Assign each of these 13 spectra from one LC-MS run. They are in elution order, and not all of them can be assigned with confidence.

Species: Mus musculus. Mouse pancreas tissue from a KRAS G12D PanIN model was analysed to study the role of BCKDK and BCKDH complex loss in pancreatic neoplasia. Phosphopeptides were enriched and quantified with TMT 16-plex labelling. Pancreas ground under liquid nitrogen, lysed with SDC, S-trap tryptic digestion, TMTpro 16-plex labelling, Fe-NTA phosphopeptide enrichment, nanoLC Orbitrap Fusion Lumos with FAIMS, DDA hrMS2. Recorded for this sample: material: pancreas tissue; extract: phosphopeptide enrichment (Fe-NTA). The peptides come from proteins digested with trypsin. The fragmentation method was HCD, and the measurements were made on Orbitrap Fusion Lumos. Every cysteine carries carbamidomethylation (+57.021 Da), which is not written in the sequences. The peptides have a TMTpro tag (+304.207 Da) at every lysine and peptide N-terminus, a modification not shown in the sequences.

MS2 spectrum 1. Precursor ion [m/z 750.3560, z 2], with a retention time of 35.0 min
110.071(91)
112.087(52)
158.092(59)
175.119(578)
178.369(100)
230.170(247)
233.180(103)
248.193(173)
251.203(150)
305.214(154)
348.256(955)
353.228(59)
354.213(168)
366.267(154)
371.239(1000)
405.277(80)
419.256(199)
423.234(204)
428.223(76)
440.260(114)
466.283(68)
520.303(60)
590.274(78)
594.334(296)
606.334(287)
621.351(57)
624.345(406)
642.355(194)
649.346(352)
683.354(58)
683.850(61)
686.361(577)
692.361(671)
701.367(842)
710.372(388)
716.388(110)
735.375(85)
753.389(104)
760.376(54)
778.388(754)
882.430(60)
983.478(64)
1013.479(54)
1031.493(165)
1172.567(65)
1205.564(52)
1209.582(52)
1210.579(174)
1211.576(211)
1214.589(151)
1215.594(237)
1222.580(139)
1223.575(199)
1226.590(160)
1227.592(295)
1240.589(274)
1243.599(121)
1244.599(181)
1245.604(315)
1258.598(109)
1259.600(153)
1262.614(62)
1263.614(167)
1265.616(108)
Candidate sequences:
1) NTEEPSS(ph)PVR (prob. 95%)
Modified residues: phosphorylation on S7 | Precursor mass error: -1.0 ppm | Protein match: Zinc finger CCCH domain-containing protein 13 (Zc3h13, E9Q784)
Peak assignments: y(1) +R = 175.119, y(3) +PV = 371.239, b(1) +N = 419.256, b(2) +T = 520.303, b(3) +E = 649.346, b(4) +E = 778.388, y(1)-17 = 158.092, y(3)-18 = 353.228, y(3)-17 = 354.213, y(4)-98 = 440.260, y(6)-98 = 624.345, y(7)-98 = 753.389, y(8)-98 = 882.430, y(9)-98 = 983.478, b(4)-18 = 760.376, b(7)-98 = 1031.493, a(3) = 621.351, p-98^2 = 701.367, immonium R-17 = 112.087, whole tag = 305.214

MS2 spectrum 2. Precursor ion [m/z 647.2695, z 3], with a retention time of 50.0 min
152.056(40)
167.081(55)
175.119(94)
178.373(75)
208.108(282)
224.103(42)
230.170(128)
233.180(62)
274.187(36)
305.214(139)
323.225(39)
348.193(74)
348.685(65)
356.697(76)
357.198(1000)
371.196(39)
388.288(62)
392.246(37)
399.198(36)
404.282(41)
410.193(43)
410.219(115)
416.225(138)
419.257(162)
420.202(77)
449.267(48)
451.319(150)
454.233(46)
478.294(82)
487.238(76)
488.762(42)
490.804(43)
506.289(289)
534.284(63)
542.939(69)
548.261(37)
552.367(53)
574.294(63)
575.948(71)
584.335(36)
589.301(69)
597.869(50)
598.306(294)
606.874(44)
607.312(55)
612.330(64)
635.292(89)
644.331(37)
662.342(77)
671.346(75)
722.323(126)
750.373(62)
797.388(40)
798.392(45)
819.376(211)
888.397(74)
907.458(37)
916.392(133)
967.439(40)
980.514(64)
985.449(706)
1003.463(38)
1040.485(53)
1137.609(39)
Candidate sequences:
1) NSSS(ph)PPS(ph)PSSMNQR (prob. 70%)
2) NSS(ph)SPPS(ph)PSSMNQR (prob. 30%)
The site of the modification is ambiguous.
Protein match: Interferon regulatory factor 2-binding protein 2 (Irf2bp2, E9Q1P8)
Peak assignments for the first candidate: y(1) +R = 175.119, y(4) +MNQ = 548.261, y(5) +S = 635.292, y(6) +S = 722.323, y(7) +P = 819.376, y(7)^2 = 410.193, b(1) +N = 419.257, b(2) +S = 506.289, y(8)-98 = 888.397, y(9)-98 = 985.449, b(4)-98 = 662.342, a(2) = 478.294, whole tag = 305.214

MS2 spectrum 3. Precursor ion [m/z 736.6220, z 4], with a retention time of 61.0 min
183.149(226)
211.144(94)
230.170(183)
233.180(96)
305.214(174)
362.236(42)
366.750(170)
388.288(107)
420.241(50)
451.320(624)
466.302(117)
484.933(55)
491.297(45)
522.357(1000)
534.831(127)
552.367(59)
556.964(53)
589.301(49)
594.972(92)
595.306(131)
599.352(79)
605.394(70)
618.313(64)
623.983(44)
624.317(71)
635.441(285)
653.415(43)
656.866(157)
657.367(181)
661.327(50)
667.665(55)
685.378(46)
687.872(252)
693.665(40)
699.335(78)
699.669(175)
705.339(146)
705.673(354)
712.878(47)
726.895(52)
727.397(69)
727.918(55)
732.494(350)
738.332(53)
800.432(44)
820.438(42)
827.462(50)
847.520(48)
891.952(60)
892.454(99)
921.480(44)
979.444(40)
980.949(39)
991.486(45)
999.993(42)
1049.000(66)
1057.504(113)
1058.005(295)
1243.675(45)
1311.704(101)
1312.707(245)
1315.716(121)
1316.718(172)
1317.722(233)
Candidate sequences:
1) GHKHEDGT(ph)QSDSEDPLAK (prob. 80%)
2) GHKHEDGTQS(ph)DSEDPLAK (prob. 15%)
The site of the modification is ambiguous.
Protein match: Centrosomal protein of 170 kDa protein B (Cep170b, Q80U49)
Peak assignments for the first candidate: y(1) +K = 451.320, y(2) +A = 522.357, y(3) +L = 635.441, y(4) +P = 732.494, y(4)^2 = 366.750, y(5) +D = 847.520, b(1) +G = 362.236, b(3)^2 +HK = 466.302, b(4)^2 +H = 534.831, b(5)^2 +E = 599.352, b(6)^2 +D = 656.866, b(7)^2 +G = 685.378, b(8)-98^2 = 726.895, b(11)-98^2 = 891.952, b(13)-98^2 = 999.993, b(14)-98^2 = 1057.504, int. PL-28 = 183.149, int. PL = 211.144, whole tag = 305.214, b(6)^2 M+1 = 657.367, b(8)-98^2 M+1 = 727.397, b(11)-98^2 M+1 = 892.454

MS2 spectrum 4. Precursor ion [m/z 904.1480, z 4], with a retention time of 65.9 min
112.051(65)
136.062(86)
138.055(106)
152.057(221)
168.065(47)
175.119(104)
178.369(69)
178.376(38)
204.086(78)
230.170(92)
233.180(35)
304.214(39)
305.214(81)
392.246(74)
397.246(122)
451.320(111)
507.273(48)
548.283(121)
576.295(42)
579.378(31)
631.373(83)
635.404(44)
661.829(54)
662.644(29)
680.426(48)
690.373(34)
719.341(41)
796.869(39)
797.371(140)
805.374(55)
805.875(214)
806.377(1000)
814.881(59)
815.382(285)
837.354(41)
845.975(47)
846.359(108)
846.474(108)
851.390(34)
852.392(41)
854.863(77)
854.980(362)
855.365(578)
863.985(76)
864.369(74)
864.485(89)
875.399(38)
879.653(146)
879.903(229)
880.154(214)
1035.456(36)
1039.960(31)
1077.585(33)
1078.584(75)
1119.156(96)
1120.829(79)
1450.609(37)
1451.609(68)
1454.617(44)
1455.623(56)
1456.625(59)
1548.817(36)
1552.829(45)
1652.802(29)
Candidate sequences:
1) GAQEAEENPDADREFDDESS(ph)EDGEKR (prob. 30%)
2) GAQEAEENPDADREFDDES(ph)SEDGEKR (prob. 30%)
The site of the modification is ambiguous.
Peak assignments for the first candidate: y(1) +R = 175.119, y(2)^2 +K = 304.214, y(4)^2 +GE = 397.246, b(4) = 690.373, b(16)^2 = 1039.960, y(9)-98^2 = 661.829, y(10)-98^2 = 719.341, p-98^4 = 879.653, whole tag = 305.214, p-98^4 M+1 = 879.903, p-98^4 M+2 = 880.154

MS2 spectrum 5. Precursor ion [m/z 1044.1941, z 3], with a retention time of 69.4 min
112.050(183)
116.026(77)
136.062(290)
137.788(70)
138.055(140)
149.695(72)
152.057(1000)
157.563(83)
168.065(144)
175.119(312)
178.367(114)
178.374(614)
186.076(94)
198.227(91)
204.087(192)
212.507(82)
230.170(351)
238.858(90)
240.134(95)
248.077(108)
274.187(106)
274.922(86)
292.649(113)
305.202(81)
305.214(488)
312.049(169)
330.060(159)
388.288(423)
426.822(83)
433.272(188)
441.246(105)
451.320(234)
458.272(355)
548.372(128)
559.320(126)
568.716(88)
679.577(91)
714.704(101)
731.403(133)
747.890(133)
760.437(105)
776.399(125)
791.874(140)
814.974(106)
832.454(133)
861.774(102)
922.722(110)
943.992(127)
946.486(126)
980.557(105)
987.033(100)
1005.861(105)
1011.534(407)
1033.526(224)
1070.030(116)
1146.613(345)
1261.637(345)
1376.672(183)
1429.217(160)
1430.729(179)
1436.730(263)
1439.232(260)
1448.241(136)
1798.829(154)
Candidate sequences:
1) QKEAGLSQS(ph)HDDLSNTTATPSVR (prob. 65%)
2) QKEAGLS(ph)QSHDDLSNTTATPSVR (prob. 30%)
The site of the modification is ambiguous.
Peak assignments for the first candidate: y(1) +R = 175.119, y(2) +V = 274.187, y(4) +PS = 458.272, y(5) +T = 559.320, y(7) +TA = 731.403, y(8) +T = 832.454, y(9) +N = 946.486, y(10) +S = 1033.526, y(11) +L = 1146.613, y(12) +D = 1261.637, y(13) +D = 1376.672, b(1) +Q = 433.272, y(4)-17 = 441.246, y(15)-98^2 = 791.874, b(9)-98^2 = 760.437, b(12)-98^2 = 943.992, p-98^3 = 1011.534, whole tag = 305.214

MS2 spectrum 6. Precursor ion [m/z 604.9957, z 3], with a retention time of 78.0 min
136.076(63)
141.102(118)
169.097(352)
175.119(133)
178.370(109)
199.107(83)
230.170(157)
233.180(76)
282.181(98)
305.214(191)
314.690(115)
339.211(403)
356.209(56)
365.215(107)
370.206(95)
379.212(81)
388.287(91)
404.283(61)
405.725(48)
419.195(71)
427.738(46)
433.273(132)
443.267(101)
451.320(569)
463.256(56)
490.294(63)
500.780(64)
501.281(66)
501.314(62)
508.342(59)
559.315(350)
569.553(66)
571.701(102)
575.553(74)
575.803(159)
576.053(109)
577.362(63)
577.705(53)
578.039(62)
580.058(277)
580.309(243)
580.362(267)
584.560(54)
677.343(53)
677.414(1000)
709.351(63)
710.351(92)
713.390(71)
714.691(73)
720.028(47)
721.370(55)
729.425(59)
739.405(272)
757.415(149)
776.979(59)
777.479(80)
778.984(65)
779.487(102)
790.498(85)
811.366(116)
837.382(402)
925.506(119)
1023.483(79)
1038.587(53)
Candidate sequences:
1) QGS(ph)PTPALPEK (prob. 98%)
Modified residues: phosphorylation on S3 | Precursor mass error: -1.5 ppm | Protein match: Tensin-1 (Tns1, E9Q0S6)
Peak assignments: y(1) +K = 451.320, y(2) +E = 580.362, y(3) +P = 677.414, y(3)^2 = 339.211, y(4) +L = 790.498, b(1) +Q = 433.273, b(2) +G = 490.294, b(7) = 1023.483, b(3)-98 = 559.315, b(5)-98 = 757.415, b(5)-18 = 837.382, b(7)-98 = 925.506, b(8)-98 = 1038.587, int. PA-28 = 141.102, int. PA = 169.097, int. PT = 199.107, int. PAL = 282.181, whole tag = 305.214

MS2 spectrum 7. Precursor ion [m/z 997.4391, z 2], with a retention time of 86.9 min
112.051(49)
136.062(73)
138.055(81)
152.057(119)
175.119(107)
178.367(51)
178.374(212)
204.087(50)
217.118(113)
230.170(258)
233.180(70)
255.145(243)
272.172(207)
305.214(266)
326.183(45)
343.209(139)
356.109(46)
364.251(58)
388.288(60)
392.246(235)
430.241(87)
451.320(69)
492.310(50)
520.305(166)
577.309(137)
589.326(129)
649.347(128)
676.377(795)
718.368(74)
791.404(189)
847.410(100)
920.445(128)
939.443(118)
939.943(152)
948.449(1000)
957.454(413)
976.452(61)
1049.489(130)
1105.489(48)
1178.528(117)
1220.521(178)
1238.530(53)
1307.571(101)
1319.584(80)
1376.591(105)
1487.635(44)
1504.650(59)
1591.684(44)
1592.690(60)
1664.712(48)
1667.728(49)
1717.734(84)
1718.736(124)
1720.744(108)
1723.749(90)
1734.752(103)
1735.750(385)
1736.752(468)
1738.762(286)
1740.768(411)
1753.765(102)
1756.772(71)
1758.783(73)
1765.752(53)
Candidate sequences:
1) SQS(ph)EEEEDVFSAPR (prob. 99%)
Modified residues: phosphorylation on S3 | Precursor mass error: -0.1 ppm | Protein match: EF-hand calcium-binding domain-containing protein 4B (Cracr2a, Q3UP38)
Peak assignments: y(1) +R = 175.119, y(2) +P = 272.172, y(3) +A = 343.209, y(4) +S = 430.241, y(5) +F = 577.309, y(6) +V = 676.377, y(7) +D = 791.404, y(8) +E = 920.445, y(9) +E = 1049.489, y(10) +E = 1178.528, y(11) +E = 1307.571, b(1) +S = 392.246, b(2) +Q = 520.305, y(2)-17 = 255.145, y(3)-17 = 326.183, y(12)-98 = 1376.591, y(13)-98 = 1504.650, b(3)-98 = 589.326, b(4)-98 = 718.368, b(5)-98 = 847.410, b(6)-98 = 976.452, b(7)-98 = 1105.489, b(8)-98 = 1220.521, b(9)-98 = 1319.584, a(1) = 364.251, a(2) = 492.310, p-98^2 = 948.449, whole tag = 305.214

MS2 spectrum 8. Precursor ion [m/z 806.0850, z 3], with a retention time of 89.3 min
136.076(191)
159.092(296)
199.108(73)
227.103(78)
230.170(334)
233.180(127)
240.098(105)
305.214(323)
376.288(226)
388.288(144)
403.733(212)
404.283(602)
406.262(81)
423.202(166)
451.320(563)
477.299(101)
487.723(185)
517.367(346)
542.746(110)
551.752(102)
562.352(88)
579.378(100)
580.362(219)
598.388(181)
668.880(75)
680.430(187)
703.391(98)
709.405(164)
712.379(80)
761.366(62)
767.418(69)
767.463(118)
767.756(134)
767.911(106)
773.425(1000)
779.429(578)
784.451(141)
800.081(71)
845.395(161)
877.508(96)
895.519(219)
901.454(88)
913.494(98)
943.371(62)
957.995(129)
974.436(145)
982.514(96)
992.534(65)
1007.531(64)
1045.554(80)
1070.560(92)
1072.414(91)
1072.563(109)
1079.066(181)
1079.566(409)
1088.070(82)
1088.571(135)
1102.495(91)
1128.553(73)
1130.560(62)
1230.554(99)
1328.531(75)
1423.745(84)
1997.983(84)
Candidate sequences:
1) VIYSQPSTRS(ph)EGEFK (prob. 90%)
Modified residues: phosphorylation on S10 | Precursor mass error: -0.0 ppm | Protein match: Junctional adhesion molecule A (F11r, O88792)
Peak assignments: y(1) +K = 451.320, y(2) +F = 598.388, y(4) +GE = 784.451, y(5) +E = 913.494, y(10)^2 = 761.366, b(1) +V = 404.283, b(2) +I = 517.367, b(3) +Y = 680.430, b(4) +S = 767.463, b(5) +Q = 895.519, b(9)^2 = 668.880, y(4)-17 = 767.418, y(6)-98 = 982.514, y(10)-98 = 1423.745, y(10)-98^2 = 712.379, y(13)-98^2 = 901.454, y(14)-98^2 = 957.995, b(5)-18 = 877.508, b(10)-98^2 = 703.391, b(11)-98^2 = 767.911, a(1) = 376.288, p-98^3 = 773.425, p-18^3 = 800.081, immonium Y = 136.076, whole tag = 305.214

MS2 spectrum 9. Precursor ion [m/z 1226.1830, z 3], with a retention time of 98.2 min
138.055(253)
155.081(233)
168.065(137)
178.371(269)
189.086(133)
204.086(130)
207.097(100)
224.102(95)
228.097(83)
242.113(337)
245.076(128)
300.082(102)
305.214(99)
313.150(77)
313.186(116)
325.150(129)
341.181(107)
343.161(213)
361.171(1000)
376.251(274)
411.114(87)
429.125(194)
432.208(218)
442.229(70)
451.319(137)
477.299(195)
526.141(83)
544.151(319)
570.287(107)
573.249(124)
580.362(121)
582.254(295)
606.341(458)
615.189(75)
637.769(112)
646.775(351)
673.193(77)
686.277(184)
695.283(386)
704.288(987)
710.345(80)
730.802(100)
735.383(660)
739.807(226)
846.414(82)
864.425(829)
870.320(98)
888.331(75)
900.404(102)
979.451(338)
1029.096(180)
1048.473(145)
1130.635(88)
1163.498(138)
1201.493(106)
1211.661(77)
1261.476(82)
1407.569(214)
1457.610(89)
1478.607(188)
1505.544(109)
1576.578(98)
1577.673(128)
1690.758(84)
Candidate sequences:
1) ATEEEDS(ph)DEDAVLAPSGVTGAGTGDEGDGQAPGST (prob. 90%)
Modified residues: phosphorylation on S7 | Precursor mass error: -3.3 ppm | Protein match: Ran-binding protein 3 (Ranbp3, Q9CT10)
Peak assignments: y(2) +ST = 207.097, y(4) +PG = 361.171, y(5) +A = 432.208, b(1) +A = 376.251, b(2) +T = 477.299, b(3) +E = 606.341, b(4) +E = 735.383, b(5) +E = 864.425, b(6) +D = 979.451, b(8) +S(ph)D = 1261.476, b(10) +ED = 1505.544, b(11) +A = 1576.578, y(2)-18 = 189.086, y(4)-18 = 343.161, b(5)-18 = 846.414, b(7)-98 = 1048.473, b(8)-98 = 1163.498, b(10)-98 = 1407.569, b(11)-98 = 1478.607, b(12)-98 = 1577.673, b(13)-98 = 1690.758, int. PG = 155.081, int. PSG-18 = 224.102, int. PSG = 242.113, int. ED = 245.076, int. APSG = 313.150, int. PSGV = 341.181, int. PSGVT = 442.229, whole tag = 305.214

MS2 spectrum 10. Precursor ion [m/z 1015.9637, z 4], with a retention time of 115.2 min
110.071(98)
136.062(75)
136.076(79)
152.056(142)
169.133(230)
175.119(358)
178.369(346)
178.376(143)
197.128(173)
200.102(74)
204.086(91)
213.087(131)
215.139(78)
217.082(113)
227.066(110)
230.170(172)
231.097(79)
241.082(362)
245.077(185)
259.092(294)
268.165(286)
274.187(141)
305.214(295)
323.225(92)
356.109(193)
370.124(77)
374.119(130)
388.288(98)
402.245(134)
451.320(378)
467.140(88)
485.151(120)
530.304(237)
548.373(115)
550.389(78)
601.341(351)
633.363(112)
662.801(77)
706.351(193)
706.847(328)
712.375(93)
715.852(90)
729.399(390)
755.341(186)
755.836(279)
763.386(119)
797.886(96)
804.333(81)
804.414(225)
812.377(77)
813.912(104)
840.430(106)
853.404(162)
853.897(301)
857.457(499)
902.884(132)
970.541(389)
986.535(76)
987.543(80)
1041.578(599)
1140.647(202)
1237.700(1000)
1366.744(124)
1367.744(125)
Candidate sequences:
1) RGNNS(ph)AVGS(ph)NADLTIEEDEEEEPVALQQAQQVR (prob. 90%)
Modified residues: phosphorylation on S5 and phosphorylation on S9 | Precursor mass error: -3.1 ppm | Protein match: Caveolae-associated protein 2 (Cavin2, Q63918)
Peak assignments: y(1) +R = 175.119, y(2) +V = 274.187, y(3) +Q = 402.245, y(4) +Q = 530.304, y(5) +A = 601.341, y(6) +Q = 729.399, y(7) +Q = 857.457, y(8) +L = 970.541, y(9) +A = 1041.578, y(10) +V = 1140.647, y(11) +P = 1237.700, y(12) +E = 1366.744, b(12)^2 = 804.333, y(6)-17 = 712.375, y(7)-17 = 840.430, b(12)-98^2 = 755.341, b(14)-17^2 = 902.884, int. PV-28 = 169.133, int. PV = 197.128, int. QA = 200.102, int. LT = 215.139, int. ED-28 = 217.082, int. ED-18 = 227.066, int. EE-28 = 231.097, int. EE-18 = 241.082, int. ED = 245.077, int. EE = 259.092, int. PVA = 268.165, int. EED-18 = 356.109, int. EED = 374.119, whole tag = 305.214, b(12)-98^2 M+1 = 755.836, y(12) M+1 = 1367.744

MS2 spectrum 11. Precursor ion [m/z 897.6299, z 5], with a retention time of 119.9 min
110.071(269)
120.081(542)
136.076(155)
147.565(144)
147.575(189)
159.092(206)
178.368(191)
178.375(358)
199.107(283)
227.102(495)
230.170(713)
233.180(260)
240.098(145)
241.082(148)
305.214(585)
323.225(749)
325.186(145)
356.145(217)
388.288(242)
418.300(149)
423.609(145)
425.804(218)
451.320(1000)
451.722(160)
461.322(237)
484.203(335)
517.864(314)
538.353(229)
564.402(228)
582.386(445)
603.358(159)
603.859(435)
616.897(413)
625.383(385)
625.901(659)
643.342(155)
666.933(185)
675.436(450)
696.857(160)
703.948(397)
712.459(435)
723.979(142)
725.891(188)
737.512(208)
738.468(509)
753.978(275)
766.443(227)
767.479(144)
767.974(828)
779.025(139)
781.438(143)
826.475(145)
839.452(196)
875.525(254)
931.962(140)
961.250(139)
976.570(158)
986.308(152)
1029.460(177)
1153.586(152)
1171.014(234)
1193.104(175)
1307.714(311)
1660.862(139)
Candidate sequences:
1) KIALESVGQPEEQMES(ph)GNCSGGDDDWTHLSSK (prob. 55%)
2) KIALESVGQPEEQMESGNCS(ph)GGDDDWTHLSSK (prob. 40%)
The site of the modification is ambiguous.
Protein match: Sequestosome-1 (Sqstm1, Q64337)
Peak assignments for the first candidate: y(1) +K = 451.320, y(2) +S = 538.353, y(3) +S = 625.383, y(4) +L = 738.468, y(5) +H = 875.525, y(6) +T = 976.570, y(9)^2 +DDW = 696.857, b(1) +K = 737.512, b(2)^2 +I = 425.804, b(3)^2 +A = 461.322, b(4)^2 +L = 517.864, b(5)^2 +E = 582.386, b(6)^2 +S = 625.901, b(7)^2 +V = 675.436, b(8)^2 +G = 703.948, b(9)^2 +Q = 767.974, b(6)-18^2 = 616.897, int. PE-28 = 199.107, int. PE = 227.102, int. PEE = 356.145, int. QPEE = 484.203, immonium H = 110.071, immonium W = 159.092, whole tag = 305.214

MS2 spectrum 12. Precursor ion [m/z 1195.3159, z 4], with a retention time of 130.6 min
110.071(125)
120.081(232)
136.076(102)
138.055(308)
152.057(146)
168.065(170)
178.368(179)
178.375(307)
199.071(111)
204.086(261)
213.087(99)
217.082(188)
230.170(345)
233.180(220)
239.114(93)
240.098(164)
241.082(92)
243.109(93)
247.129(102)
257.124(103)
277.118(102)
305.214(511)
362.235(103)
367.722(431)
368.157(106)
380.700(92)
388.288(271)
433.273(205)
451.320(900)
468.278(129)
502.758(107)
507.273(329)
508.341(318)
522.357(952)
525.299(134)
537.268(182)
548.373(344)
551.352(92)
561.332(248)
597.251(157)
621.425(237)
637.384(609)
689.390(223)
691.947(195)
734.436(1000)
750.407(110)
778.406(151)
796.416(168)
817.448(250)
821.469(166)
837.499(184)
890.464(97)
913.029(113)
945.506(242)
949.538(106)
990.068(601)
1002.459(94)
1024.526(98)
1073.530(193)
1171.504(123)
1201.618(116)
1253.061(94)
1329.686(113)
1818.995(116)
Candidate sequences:
1) SDSRAS(ph)NS(ph)PEQSSCLEGLDSEVPGPTEDLKTDLGK (prob. 75%)
Peak assignments: y(1) +K = 451.320, y(2) +G = 508.341, y(3) +L = 621.425, y(5) +TD = 837.499, y(7)^2 +LK = 691.947, y(11)^2 = 913.029, y(13)^2 +PG = 990.068, b(2) +SD = 507.273, b(4) +SR = 750.407, b(6)-98 = 890.464, b(7)-98^2 = 502.758, b(8)-98 = 1171.504, int. PGPTED = 597.251, whole tag = 305.214

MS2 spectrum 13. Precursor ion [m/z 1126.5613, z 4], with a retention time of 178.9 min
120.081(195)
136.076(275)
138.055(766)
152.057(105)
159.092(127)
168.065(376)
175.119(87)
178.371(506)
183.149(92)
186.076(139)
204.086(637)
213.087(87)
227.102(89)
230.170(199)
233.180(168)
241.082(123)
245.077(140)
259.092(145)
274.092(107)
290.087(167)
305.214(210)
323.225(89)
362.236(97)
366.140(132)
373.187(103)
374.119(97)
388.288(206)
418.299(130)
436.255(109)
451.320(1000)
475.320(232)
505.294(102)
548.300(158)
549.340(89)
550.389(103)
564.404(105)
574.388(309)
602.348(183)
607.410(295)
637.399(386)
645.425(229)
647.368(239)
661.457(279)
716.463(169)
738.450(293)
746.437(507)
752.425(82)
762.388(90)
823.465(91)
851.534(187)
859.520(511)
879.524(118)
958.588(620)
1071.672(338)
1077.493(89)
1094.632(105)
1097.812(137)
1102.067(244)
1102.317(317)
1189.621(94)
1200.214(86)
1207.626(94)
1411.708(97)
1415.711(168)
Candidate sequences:
1) GLVAAYS(ph)GDSDNEEELVERLESEEEKLADWK (prob. 55%)
2) GLVAAYSGDS(ph)DNEEELVERLESEEEKLADWK (prob. 25%)
3) GLVAAYSGDSDNEEELVERLES(ph)EEEKLADWK (prob. 10%)
The site of the modification is ambiguous.
Protein match: RNA-binding protein 5 (Rbm5, Q91YE7)
Peak assignments for the first candidate: y(1) +K = 451.320, y(2) +W = 637.399, y(3) +D = 752.425, y(4) +A = 823.465, b(1) +G = 362.236, b(2) +L = 475.320, b(3) +V = 574.388, b(4) +A = 645.425, b(5) +A = 716.463, b(6) +Y = 879.524, b(10)-98 = 1207.626, p-98^4 = 1102.067, immonium Y = 136.076, immonium W = 159.092, whole tag = 305.214, p-98^4 M+1 = 1102.317
Looks chimeric with: AGDVVLVIPFQNPEEQDEGWLMGVK/3 at m/z 1126.93, with b(3) = 548.300, y(2) = 550.389, y(3) = 607.410, b(4) = 647.368, y(4) = 738.450, b(5) = 746.437, y(5) = 851.534, b(6) = 859.520, b(7) = 958.588, b(8) = 1071.672, y(7) = 1094.632